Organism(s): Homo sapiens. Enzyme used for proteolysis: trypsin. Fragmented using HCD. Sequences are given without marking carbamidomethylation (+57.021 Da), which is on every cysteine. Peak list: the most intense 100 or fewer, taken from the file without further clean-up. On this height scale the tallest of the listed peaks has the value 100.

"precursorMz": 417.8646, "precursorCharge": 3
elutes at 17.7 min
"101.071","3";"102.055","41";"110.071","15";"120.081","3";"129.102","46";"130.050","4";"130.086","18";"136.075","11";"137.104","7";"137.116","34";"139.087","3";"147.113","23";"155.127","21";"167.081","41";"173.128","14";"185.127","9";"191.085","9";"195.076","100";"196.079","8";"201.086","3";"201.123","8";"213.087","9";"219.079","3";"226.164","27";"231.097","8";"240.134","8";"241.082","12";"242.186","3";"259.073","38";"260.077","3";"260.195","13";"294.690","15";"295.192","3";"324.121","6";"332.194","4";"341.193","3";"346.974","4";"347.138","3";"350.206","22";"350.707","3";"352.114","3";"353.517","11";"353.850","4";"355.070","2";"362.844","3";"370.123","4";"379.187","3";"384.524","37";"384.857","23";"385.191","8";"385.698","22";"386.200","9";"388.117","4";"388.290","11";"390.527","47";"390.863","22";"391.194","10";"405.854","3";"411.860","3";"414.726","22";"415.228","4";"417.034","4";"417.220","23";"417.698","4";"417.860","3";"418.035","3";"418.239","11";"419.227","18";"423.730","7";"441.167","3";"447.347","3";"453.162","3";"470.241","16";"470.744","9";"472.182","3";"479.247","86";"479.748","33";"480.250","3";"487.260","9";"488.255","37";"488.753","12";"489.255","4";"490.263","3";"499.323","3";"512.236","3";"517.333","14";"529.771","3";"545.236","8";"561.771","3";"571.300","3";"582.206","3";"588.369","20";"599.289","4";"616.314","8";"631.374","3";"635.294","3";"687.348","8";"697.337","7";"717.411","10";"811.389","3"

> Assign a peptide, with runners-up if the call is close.
EM[Oxidation]EEEAEKLK
Probability correct: 99%

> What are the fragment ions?
102.06 → a1
129.10 → y1-H2O
130.09 → y1-NH3
147.11 → y1
213.09 → b2-CH4SO
242.19 → y2-H2O
259.07 → b2-H2O
260.08 → b2-H2O+i
260.20 → y2
294.69 → y5(2+)
295.19 → y5(2+)+i
350.21 → y6-H2O(2+)
350.71 → y6-H2O(2+)+i
388.12 → b3-H2O
388.29 → y3
411.86 → prec-H2O(3+)
414.73 → y7-H2O(2+)
415.23 → y7-H2O(2+)+i
417.86 → prec(3+)
423.73 → y7(2+)
479.25 → y8-H2O(2+)
479.75 → y8-H2O(2+)+i
480.25 → y8-H2O(2+)+2i
488.26 → y8(2+)
488.75 → y8(2+)+i
489.26 → y8(2+)+2i
499.32 → y4-H2O
517.33 → y4
529.77 → y9-CH4SO(2+)
561.77 → y9(2+)
588.37 → y5
717.41 → y6

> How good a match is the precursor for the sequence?
The expected m/z is 417.8640, making the error +1.5 ppm.

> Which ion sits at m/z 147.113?
You are looking at y1 at m/z 147.113, which corresponds to the last residue (K), charge 1+.

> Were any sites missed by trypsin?
1 in total, after K8.

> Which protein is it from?
Polyadenylate-binding protein 2 (PABPN1, Q86U42), residues 128 to 137.